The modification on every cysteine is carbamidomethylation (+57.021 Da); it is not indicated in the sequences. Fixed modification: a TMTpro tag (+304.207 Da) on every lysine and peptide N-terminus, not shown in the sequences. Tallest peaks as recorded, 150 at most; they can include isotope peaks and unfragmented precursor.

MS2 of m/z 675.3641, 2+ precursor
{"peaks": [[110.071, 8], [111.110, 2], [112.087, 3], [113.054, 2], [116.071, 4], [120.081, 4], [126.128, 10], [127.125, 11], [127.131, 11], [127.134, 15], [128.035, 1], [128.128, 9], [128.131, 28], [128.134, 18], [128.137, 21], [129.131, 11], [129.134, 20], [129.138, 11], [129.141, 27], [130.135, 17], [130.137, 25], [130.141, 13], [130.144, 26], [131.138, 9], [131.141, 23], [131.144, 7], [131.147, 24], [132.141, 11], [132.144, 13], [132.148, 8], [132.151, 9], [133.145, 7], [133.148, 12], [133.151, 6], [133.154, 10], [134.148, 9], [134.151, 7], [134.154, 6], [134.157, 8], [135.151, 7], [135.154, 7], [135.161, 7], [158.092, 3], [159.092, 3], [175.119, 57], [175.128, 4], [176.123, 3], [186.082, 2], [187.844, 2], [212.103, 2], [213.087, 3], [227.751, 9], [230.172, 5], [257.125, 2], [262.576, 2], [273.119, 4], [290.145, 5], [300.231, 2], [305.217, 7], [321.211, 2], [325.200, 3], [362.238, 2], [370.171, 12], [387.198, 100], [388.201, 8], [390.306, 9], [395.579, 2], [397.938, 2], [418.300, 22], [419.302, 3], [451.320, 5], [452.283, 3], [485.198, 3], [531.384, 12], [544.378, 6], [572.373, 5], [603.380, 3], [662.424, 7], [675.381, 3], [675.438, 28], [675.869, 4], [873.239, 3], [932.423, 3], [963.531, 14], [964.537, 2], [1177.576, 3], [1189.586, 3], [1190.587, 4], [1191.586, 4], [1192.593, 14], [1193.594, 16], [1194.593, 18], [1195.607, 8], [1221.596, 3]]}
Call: LIMWDPDR
Est. probability: 0.98
Alternative assignments: n/a
Modifications: only the fixed ones
Chemical formula: C55[13C]7H97N13[15N]2O16S
Calculated monoisotopic mass: 1348.7134 Da
Precursor mass error: +0.2 ppm
Explained intensity: 79%
Cleavages seen: 6 of 7
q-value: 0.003
Source protein: MAGUK p55 subfamily member 2 (MPP2, Q14168)
Taxon: Homo sapiens
Order not fixed by the main ion series: W4-D5
Fragment assignments:
112.09  imm(R-NH3)
126.13  reporter ion
127.13  reporter ion
127.13  reporter ion
127.13  reporter ion
128.13  reporter ion
128.13  reporter ion
128.13  reporter ion
128.14  reporter ion
129.13  reporter ion
129.13  reporter ion
129.14  reporter ion
129.14  reporter ion
130.14  reporter ion
130.14  reporter ion
130.14  reporter ion
130.14  reporter ion
131.14  reporter ion
131.14  reporter ion
131.14  reporter ion
131.15  reporter ion
132.14  reporter ion
132.14  reporter ion
132.15  reporter ion
132.15  reporter ion
133.15  reporter ion
133.15  reporter ion
133.15  reporter ion
133.15  reporter ion
134.15  reporter ion
134.15  reporter ion
134.15  reporter ion
134.16  reporter ion
135.15  reporter ion
135.15  reporter ion
135.16  reporter ion
158.09  y1-NH3
159.09  imm(W)
175.12  y1
176.12  y1 isotope
213.09  DP internal
273.12  y2-NH3
290.15  y2
305.22  whole tag
370.17  y3-NH3
387.20  y3
388.20  y3 isotope
390.31  a1
418.30  b1
419.30  b1 isotope
485.20  y4-NH3
531.38  b2
662.42  b3
932.42  y7
963.53  b5
964.54  b5 isotope

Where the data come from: Sample origin: Homo sapiens. Digested with trypsin. MS/MS fragmentation: HCD.